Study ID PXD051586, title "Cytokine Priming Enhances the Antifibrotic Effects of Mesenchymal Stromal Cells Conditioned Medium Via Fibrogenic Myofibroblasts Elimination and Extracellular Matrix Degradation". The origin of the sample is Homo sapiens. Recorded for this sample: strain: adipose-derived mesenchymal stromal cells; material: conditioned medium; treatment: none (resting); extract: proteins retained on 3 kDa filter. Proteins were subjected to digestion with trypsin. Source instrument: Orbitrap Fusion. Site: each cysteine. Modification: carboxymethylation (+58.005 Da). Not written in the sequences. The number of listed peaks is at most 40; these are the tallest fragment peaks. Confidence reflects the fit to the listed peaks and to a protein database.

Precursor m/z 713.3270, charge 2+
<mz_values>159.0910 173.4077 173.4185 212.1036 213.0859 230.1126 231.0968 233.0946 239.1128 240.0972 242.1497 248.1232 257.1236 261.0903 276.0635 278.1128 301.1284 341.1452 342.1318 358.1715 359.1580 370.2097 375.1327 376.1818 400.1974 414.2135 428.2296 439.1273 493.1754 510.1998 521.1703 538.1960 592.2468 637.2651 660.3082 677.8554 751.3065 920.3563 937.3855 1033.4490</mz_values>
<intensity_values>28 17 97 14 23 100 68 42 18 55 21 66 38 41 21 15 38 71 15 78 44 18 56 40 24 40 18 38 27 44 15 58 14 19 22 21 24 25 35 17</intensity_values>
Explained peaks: 248.12 -> y2, 376.18 -> y3, 261.09 -> b2, 375.13 -> b3, 538.20 -> b4, 637.27 -> b5, 751.31 -> b6, 937.39 -> b7, 230.11 -> y2-H2O, 231.10 -> y2-NH3, 358.17 -> y3-H2O, 359.16 -> y3-NH3, 521.17 -> b4-NH3, 920.36 -> b7-NH3, 1033.45 -> b8-NH3, 233.09 -> a2, 510.20 -> a4, 242.15 -> IQ internal, 257.12 -> QQ internal, 276.06 -> CN internal, 278.11 -> NY internal, 301.13 -> NW internal, 370.21 -> IQQ internal, 400.20 -> VNW internal, 414.21 -> NWI internal, 428.23 -> WIQ internal, 439.13 -> CNY internal, 159.09 -> immonium W
First choice: VCNYVNWIQQT, probability 99%
Modified residues: only the fixed ones; Matched intensity: 73%; Precursor neutral mass: 1424.639 Da; Residues the ladder does not order: V1-C2, Q10-T11